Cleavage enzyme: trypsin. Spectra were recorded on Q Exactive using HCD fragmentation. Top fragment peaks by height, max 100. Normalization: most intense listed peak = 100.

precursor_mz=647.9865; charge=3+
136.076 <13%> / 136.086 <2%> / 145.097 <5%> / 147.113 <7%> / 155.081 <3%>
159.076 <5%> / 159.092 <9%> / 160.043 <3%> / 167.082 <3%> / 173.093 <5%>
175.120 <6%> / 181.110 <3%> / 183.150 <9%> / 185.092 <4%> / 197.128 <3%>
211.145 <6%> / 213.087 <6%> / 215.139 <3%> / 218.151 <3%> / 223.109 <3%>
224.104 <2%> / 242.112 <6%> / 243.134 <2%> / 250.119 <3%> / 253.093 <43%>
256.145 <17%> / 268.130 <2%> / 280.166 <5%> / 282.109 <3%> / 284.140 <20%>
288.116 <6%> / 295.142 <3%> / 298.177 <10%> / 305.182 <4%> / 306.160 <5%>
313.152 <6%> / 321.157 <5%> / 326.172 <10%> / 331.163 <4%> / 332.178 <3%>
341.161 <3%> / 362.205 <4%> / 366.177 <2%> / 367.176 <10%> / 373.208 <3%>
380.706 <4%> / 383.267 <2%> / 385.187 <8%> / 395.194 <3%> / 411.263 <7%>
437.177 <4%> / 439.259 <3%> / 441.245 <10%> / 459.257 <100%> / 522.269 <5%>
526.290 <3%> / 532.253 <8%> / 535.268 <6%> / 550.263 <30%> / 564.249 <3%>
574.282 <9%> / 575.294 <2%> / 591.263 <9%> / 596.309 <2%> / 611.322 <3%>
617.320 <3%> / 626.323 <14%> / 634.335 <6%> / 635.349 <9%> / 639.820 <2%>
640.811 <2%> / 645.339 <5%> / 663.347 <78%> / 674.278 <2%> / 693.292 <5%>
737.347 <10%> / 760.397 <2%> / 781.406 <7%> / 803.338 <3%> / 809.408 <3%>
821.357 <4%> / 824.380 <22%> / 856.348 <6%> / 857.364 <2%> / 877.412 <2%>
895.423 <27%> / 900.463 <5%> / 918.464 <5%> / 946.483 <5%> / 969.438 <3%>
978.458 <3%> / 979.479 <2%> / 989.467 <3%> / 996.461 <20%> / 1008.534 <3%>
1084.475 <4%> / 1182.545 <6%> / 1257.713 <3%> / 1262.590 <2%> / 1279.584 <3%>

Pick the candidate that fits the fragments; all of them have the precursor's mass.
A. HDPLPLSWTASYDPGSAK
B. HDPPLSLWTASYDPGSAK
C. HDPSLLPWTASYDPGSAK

C, that is, HDPSLLPWTASYDPGSAK. The matched b and y ions number 15 for A, 16 for B and 20 for C.

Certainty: confident
Assigned peaks: Y immonium 136.076 | y1+ 147.113 | int. PG 155.081 | int. AS 159.076 | W immonium 159.092 | int. PS-H2O 167.082 | y4-NH3++ 173.093 | int. LP-CO 183.150 | int. PS 185.092 | int. LP 211.145 | int. DP 213.087 | y2+ 218.151 | int. PGS-H2O 224.104 | int. PGS 242.112 | b2+ 253.093 | int. PW-CO 256.145 | int. PSL-H2O 280.166 | int. PW 284.140 | int. PSL 298.177 | y3+ 305.182 | int. PGSA 313.152 | b6++ 332.178 | y4+ 362.205 | int. PWT-H2O 367.176 | b7++ 380.706 | int. PWT 385.187 | int. PSLL 411.263 | b4+ 437.177 | y5-H2O+ 441.245 | y5+ 459.257 | a5+ 522.269 | b5-H2O+ 532.253 | b5+ 550.263 | y6+ 574.282 | a6+ 635.349 | b6-H2O+ 645.339 | b6+ 663.347 | y7+ 737.347 | b7+ 760.397 | y8+ 824.380 | y9-H2O+ 877.412 | y9+ 895.423 | b8+ 946.483 | y10-H2O+ 978.458 | y10+ 996.461 | y11+ 1182.545 | y12-NH3+ 1262.590 | y12+ 1279.584